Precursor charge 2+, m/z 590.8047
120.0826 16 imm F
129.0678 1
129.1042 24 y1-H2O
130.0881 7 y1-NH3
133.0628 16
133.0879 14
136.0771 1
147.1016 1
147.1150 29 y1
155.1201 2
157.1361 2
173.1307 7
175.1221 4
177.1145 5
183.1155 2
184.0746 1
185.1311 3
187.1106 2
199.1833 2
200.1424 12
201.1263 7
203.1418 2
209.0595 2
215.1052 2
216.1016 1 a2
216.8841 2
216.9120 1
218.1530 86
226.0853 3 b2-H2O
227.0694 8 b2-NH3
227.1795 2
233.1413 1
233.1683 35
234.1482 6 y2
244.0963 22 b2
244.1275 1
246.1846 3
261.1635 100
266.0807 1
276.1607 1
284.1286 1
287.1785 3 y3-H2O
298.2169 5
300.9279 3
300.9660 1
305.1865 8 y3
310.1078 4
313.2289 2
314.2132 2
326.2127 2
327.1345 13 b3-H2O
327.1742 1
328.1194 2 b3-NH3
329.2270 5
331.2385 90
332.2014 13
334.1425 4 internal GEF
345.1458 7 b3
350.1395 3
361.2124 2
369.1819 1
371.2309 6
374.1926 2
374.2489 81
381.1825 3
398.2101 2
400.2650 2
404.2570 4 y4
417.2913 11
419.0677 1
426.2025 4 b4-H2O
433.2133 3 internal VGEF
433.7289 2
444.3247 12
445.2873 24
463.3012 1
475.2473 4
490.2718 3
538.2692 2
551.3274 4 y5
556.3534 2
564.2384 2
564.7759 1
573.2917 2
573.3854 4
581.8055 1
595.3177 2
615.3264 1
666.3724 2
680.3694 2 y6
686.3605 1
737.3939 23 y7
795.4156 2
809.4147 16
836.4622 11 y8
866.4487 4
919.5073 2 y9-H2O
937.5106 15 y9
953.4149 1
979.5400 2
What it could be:
* DQTVGEFVASK, 99%
Calculated monoisotopic mass: 1179.5772 Da | Error: +15.0 ppm | Intensity explained: 25% | Bonds covered: 9 of 10 | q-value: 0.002 | Observed mass: 1179.595 Da | Peptide ends: one end was not made by the enzyme | Order taken from the database: D1-Q2

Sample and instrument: Sample details: material: bacterial cells; medium: meat simulation medium; time: exponential growth phase. Digestion protease: trypsin. The instrument in this experiment was Q Exactive HF-X; ions were fragmented by HCD.